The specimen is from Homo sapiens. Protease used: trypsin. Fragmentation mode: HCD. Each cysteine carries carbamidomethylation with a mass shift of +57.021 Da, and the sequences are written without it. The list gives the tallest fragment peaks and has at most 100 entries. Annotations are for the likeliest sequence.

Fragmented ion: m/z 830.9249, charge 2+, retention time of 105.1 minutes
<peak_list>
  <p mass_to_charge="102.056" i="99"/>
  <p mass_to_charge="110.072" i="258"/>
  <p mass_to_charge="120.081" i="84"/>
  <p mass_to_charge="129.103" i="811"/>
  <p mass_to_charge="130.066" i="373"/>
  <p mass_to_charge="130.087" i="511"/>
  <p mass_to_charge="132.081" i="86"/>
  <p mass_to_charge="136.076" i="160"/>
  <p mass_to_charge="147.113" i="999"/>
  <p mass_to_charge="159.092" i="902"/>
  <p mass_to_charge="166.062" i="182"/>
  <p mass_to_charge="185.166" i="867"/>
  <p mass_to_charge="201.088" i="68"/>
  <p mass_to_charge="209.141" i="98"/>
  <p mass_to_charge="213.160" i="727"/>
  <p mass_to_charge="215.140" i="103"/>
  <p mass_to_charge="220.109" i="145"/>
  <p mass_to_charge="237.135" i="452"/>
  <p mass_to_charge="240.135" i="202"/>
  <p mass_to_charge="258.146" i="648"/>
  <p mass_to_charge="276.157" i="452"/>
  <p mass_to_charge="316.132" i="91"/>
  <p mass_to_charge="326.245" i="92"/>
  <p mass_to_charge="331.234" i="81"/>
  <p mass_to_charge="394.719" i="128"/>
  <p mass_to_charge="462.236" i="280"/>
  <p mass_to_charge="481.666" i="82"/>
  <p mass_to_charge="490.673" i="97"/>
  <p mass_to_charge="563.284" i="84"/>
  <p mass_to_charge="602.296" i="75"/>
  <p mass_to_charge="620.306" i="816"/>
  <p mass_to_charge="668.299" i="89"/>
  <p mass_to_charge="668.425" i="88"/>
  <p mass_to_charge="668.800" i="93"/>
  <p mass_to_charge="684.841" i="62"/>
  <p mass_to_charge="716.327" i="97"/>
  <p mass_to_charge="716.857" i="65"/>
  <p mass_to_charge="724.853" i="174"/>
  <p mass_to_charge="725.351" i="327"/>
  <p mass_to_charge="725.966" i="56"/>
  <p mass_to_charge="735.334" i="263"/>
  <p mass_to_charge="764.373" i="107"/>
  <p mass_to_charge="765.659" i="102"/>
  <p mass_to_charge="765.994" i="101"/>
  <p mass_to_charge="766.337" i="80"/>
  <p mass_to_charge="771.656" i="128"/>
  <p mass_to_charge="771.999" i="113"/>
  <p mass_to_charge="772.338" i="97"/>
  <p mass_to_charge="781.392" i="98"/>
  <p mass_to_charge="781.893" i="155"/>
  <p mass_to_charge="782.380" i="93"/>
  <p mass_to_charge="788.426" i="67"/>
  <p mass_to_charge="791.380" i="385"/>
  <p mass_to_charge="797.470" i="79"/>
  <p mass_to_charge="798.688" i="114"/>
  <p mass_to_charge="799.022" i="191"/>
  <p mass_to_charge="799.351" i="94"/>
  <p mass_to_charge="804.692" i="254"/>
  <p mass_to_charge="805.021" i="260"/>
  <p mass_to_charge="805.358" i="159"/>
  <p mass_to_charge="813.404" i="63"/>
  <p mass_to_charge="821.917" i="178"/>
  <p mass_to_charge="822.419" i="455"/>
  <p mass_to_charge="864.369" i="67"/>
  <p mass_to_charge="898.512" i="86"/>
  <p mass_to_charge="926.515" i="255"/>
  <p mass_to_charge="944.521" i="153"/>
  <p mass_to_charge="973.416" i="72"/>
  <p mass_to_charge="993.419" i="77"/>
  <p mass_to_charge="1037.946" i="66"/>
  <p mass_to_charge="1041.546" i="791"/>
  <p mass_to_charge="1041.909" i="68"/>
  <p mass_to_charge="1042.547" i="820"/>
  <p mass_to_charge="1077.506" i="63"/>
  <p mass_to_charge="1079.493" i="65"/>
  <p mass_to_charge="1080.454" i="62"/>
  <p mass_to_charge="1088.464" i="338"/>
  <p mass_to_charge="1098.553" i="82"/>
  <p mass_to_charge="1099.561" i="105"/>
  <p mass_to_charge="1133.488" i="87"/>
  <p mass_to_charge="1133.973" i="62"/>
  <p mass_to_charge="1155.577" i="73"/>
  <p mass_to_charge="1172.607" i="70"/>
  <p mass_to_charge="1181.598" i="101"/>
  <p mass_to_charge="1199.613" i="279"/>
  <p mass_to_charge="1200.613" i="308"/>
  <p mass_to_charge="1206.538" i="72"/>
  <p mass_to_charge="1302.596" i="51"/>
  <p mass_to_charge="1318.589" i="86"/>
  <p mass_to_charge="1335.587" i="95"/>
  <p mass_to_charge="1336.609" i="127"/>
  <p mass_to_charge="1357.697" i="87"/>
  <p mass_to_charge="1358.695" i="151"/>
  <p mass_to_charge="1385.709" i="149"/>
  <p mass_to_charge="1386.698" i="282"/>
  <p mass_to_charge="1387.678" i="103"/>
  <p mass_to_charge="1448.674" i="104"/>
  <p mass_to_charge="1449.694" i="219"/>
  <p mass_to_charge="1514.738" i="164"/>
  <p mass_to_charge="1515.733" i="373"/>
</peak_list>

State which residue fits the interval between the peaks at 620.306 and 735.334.
A gap of 115.028 fits asparagine (N) with deamidation, residue mass 115.027.

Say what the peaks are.
147.113 (y1 +K); 276.157 (y2 +E); 462.236 (y3 +W); 563.284 (y4 +T); 620.306 (y5 +G); 735.334 (y6 +N(deam)); 864.369 (y7 +E); 993.419 (y8 +E); 1335.587 (y10 +WR); 668.299 (y10^2); 1448.674 (y11 +I); 724.853 (y11^2); 781.392 (y12^2 +I); 213.160 (b2 +VI); 326.245 (b3 +I); 668.425 (b5 +WR); 797.470 (b6 +E); 926.515 (b7 +E); 1041.546 (b8 +N(deam)); 1098.553 (b9 +G); 1199.613 (b10 +T); 1385.709 (b11 +W); 1514.738 (b12 +E); 129.103 (y1-H2O); 130.087 (y1-NH3); 258.146 (y2-H2O); 602.296 (y5-H2O); 1318.589 (y10-NH3); 716.327 (y11-NH3^2); 1181.598 (b10-H2O); 684.841 (b11-NH3^2); 185.166 (a2); 898.512 (a7); 1357.697 (a11); 821.917 (precursor-H2O^2); 822.419 (precursor-NH3^2); 316.132 (internal WE); 102.056 (imm(E)); 159.092 (imm(W)); 668.800 (y10^2+i); 781.893 (y12^2+i); 1042.547 (b8+i); 1099.561 (b9+i); 1200.613 (b10+i)

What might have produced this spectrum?
VIIWREEN(deam)GTWEK (0.99)

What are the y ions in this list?
y1, y2, y3, y4, y5, y6, y7, y8, y10, y11 and y12.

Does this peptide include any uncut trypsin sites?
1 (after R5).